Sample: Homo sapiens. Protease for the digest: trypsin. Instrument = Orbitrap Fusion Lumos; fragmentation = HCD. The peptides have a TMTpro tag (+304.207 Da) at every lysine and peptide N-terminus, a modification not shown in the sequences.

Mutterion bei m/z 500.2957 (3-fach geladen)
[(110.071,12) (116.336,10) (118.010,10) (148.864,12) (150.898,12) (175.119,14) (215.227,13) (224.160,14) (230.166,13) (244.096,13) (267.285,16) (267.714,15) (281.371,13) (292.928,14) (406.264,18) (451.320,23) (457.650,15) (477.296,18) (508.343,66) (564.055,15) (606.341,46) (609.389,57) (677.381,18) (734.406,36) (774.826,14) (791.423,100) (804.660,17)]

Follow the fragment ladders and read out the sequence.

A neutral mass of 1497.865 Da follows from the precursor at m/z 500.2957 with charge 3+.

y series, C-terminal residue first, counted from water plus a proton (19.018):
y1 451.320: +432.302 = K(+304.21)
y2 508.343: +57.023 = G
y3 609.389: +101.046 = T
What is left from the last y ion to MH+: 889.48 = unidentified residues

Take a proton (1.007) as the start and read the b series from the N-terminus:
b1 406.264: +405.257 = T with the terminal +304.21
b2 477.296: +71.032 = A
b3 606.341: +129.045 = E
b4 677.381: +71.040 = A
b5 734.406: +57.025 = G
b6 791.423: +57.017 = G

Joining the ladders at b 791.423 and y 609.389: 99.07 = V

Calculated mass 1497.865 Da; matched peptide TAEAGGVTGK.

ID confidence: firm, 99%
Peak assignments: b1 (406.264), y1 (451.320), b2 (477.296), y2 (508.343), b3 (606.341), y3 (609.389), b4 (677.381), b5 (734.406), b6 (791.423)